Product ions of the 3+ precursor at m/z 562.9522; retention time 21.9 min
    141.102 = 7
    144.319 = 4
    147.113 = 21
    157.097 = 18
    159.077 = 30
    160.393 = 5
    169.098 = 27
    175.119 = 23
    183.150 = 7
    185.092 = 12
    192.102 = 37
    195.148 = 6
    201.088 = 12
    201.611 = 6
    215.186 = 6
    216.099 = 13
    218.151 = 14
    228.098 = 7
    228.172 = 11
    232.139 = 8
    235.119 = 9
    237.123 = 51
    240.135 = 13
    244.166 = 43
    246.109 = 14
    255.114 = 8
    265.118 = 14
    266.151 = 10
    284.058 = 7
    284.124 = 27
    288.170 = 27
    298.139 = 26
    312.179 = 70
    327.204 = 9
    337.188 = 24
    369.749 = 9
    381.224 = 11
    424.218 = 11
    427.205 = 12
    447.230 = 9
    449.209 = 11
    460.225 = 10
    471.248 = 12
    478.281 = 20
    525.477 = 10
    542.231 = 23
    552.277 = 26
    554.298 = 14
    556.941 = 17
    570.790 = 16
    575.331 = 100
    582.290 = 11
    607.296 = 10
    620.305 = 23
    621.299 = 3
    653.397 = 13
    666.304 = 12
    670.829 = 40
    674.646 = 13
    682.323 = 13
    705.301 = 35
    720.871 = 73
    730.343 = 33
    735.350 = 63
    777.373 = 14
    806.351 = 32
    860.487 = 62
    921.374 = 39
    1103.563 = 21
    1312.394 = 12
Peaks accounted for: y1 at 175.12, y2 at 312.18, y3 at 427.21, y4 at 542.23, y5 at 705.30, y6 at 806.35, y7 at 921.37, y11²⁺ at 666.30, y12²⁺ at 730.34, b2 at 228.17, b6 at 653.40, b6²⁺ at 327.20, prec-H2O³⁺ at 556.94, int PAE at 298.14
Leading candidate: KVKPAEIDTYDDHR
Posterior probability: 99%
Alternative assignments: none
Modifications: none | Mass error: -1.5 ppm | Explained intensity: 24% | Bond coverage: 10 of 13 | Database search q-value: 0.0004 | Order not shown by the fragments: K1-V2, P4-E6
Likely also present: SASPPAAPADSSAPPHPK, 3+, precursor 562.28. Ions: y1 at 147.11, b2 at 159.08, y2 at 244.17, b3 at 246.11, y3 at 381.22, y4 at 478.28, y5 at 575.33, b7 at 582.29

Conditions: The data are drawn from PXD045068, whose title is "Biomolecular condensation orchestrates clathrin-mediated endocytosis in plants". Sample source (organism): Arabidopsis thaliana. Experimental condition: strain: PSB-D; material: cell suspension culture. The proteins underwent trypsin digestion. Measured on Q Exactive.